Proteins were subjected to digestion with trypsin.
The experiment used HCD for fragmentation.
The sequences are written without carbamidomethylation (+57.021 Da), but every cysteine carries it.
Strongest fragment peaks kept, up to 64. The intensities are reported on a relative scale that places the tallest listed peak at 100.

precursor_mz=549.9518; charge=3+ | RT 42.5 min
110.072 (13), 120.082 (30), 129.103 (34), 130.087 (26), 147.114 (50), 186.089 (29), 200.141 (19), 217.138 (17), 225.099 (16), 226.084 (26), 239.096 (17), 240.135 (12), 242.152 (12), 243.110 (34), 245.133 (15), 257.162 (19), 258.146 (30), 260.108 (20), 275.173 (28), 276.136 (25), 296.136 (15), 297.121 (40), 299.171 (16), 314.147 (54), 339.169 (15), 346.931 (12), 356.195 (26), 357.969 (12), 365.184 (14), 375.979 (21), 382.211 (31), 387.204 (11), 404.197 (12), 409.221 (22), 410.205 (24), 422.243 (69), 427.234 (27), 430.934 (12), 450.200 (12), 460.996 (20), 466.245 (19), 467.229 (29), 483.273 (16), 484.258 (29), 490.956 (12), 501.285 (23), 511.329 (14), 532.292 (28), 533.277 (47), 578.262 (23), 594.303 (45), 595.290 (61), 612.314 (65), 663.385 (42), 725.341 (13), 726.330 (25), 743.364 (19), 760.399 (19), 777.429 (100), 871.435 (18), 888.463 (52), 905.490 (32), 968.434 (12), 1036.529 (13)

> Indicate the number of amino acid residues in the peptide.
It has 14 residues.

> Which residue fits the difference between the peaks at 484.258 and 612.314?
Subtraction gives 128.056, which matches the residue mass of glutamine (Q) (128.059).

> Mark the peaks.
147.114 y1 +K; 275.173 y2 +Q; 422.243 y3 +F; 663.385 y5 +IQ; 777.429 y6 +N; 905.490 y7 +Q; 1036.529 y8 +M; 760.399 y13^2; 243.110 b2 +QN; 314.147 b3 +A; 427.234 b4 +L; 484.258 b5 +G; 612.314 b6 +Q; 743.364 b7 +M; 129.103 y1-18; 130.087 y1-17; 257.162 y2-18; 258.146 y2-17; 532.292 y4-18; 533.277 y4-17; 888.463 y7-17; 225.099 b2-18; 226.084 b2-17; 296.136 b3-18; 297.121 b3-17; 409.221 b4-18; 410.205 b4-17; 466.245 b5-18; 467.229 b5-17; 594.303 b6-18; 595.290 b6-17; 725.341 b7-18; 726.330 b7-17; 968.434 b9-17; 186.089 internal NA; 242.152 internal IQ; 260.108 internal QM; 276.136 internal QF; 299.171 internal NAL; 356.195 internal QNI; 404.197 internal QFQ; 120.082 immonium F

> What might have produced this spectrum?
1. QNALGQMQNIQFQK [0.99]

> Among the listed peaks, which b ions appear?
b2, b3, b4, b5, b6 and b7.

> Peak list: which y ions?
y1, y2, y3, y5, y6, y7, y8 and y13.

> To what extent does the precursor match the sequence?
From the calculated m/z, 549.9472, an error of +8.3 ppm follows.

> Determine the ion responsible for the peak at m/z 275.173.
Ion y2 is the peak at m/z 275.173: the last 2 residues (QK), charge 1+.